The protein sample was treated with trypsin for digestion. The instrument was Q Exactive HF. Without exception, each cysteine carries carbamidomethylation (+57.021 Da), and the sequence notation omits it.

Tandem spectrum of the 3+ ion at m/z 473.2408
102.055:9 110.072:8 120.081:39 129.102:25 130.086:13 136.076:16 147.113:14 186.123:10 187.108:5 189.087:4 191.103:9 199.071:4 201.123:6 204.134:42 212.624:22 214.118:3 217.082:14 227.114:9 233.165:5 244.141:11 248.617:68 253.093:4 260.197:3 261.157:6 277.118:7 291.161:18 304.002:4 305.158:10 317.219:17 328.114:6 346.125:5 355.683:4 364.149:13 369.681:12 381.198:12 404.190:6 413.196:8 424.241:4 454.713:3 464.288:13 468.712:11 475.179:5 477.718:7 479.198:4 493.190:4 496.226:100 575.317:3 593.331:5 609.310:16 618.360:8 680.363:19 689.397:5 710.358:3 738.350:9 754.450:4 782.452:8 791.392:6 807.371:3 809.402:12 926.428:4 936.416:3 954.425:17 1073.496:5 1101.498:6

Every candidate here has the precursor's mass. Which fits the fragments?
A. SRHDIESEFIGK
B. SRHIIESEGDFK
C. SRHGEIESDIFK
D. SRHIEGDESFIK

Selected: A, SRHDIESEFIGK.

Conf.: very strong
Matched peaks:
* 102.055 = immonium E
* 110.072 = immonium H
* 120.081 = immonium F
* 129.102 = y1-H2O
* 130.086 = y1-NH3
* 147.113 = y1
* 186.123 = y2-H2O
* 187.108 = y2-NH3
* 189.087 = ES-CO internal
* 191.103 = b3++
* 199.071 = ES-H2O internal
* 204.134 = y2
* 217.082 = ES internal
* 227.114 = b2-NH3
* 233.165 = FI-CO internal
* 244.141 = b2
* 248.617 = b4++
* 253.093 = HD internal
* 261.157 = FI internal
* 277.118 = EF internal
* 305.158 = b5++
* 317.219 = y3
* 328.114 = ESE-H2O internal
* 346.125 = ESE internal
* 364.149 = SEF internal
* 369.681 = b6++
* 381.198 = b3
* 404.190 = b7-H2O++
* 413.196 = b7++
* 464.288 = y4
* 468.712 = b8-H2O++
* 477.718 = b8++
* 479.198 = b4-NH3
* 493.190 = ESEF internal
* 496.226 = b4
* 575.317 = y5-H2O
* 593.331 = y5
* 609.310 = b5
* 680.363 = y6
* 710.358 = a6
* 738.350 = b6
* 791.392 = y7-H2O
* 807.371 = b7-H2O
* 809.402 = y7
* 926.428 = a8
* 936.416 = b8-H2O
* 954.425 = b8
* 1073.496 = a9
* 1101.498 = b9